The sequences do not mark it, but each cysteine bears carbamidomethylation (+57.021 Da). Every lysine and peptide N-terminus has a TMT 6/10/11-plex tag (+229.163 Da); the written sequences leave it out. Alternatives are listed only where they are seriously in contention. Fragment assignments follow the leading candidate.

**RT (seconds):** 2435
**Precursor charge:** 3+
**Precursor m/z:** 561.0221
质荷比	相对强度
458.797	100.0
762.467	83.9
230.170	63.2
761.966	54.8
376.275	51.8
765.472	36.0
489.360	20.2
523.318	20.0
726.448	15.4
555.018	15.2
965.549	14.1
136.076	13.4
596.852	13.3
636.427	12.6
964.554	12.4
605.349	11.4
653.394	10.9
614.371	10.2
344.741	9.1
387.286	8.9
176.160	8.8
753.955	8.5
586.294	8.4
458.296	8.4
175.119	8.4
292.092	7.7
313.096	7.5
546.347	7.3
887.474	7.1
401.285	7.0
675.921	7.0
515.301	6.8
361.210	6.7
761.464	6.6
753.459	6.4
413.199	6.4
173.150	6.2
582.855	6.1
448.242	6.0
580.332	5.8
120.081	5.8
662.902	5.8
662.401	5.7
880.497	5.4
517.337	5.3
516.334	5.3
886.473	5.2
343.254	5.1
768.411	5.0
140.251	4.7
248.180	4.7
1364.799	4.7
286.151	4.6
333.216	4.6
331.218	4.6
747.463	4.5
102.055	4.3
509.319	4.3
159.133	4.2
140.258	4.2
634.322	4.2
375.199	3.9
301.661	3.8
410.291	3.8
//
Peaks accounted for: y1 376.275; y2 489.360; y3 636.427; y4 765.472; y5 880.497; y7^2 675.921; b1 331.218; b2^2 344.741; b3^2 401.285; b4^2 458.797; b5^2 523.318; b6^2 596.852; b7^2 653.394; y4-18 747.463; precursor-18^3 555.018; imm. E 102.055; imm. F 120.081; cleaved tag 230.170
Candidates, best first:
#1 TKLDEFLK - 0.99
Mods: only the fixed ones
Bond coverage: 7 of 7
From protein: Acetyl-coenzyme A carboxylase carboxyl transferase subunits beta/alpha (DQK91_13290, A0A6P1ZHS4)
Position in protein: 34-41
Taxon: Oceanidesulfovibrio marinus
Neutral mass: 1680.044 Da
Residues whose order the peaks leave open: none

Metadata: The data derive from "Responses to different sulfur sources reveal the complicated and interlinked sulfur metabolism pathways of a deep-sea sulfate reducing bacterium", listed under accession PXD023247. Organism(s): Oceanidesulfovibrio marinus. Digested with trypsin. Acquired on Q Exactive Plus with HCD.